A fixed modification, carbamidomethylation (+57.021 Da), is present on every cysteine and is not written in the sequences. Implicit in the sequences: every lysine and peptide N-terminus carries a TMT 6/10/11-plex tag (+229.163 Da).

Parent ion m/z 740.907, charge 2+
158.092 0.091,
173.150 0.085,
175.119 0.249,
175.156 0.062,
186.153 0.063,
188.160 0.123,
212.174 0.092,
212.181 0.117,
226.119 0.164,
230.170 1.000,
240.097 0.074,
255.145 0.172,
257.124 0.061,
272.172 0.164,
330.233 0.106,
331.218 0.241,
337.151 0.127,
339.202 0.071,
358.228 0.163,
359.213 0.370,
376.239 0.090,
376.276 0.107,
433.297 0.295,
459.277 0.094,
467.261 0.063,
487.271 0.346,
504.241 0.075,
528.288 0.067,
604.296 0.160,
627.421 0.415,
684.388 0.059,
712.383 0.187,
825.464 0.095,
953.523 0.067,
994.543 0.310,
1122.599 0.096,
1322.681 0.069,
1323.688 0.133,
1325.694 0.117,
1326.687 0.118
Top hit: EQPQLQQQPR
Posterior probability: 99%
Alternative assignments: none in contention
Formula: C60[13C]4H106N19[15N]O20
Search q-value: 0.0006
Source protein: Hydroxysteroid dehydrogenase-like protein 2 (Hsdl2, Q2TPA8)
Protein positions: 351-360
Stretches of unproven order: P3-Q4
What each peak is: [(158.092, "y1-NH3"), (175.119, "y1"), (230.170, "intact tag"), (255.145, "y2-NH3"), (272.172, "y2"), (331.218, "a1"), (339.202, "internal PQL"), (359.213, "b1"), (459.277, "a2"), (467.261, "internal QPQL"), (487.271, "b2"), (528.288, "y4"), (684.388, "a4"), (712.383, "b4"), (825.464, "b5"), (953.523, "b6"), (994.543, "y8"), (1122.599, "y9")]

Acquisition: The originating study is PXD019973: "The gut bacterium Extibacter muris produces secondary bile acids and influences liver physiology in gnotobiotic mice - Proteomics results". Organism of origin: Mus musculus. Conditions of this sample: material: liver. The peptides come from proteins digested with trypsin. Run on Q Exactive HF.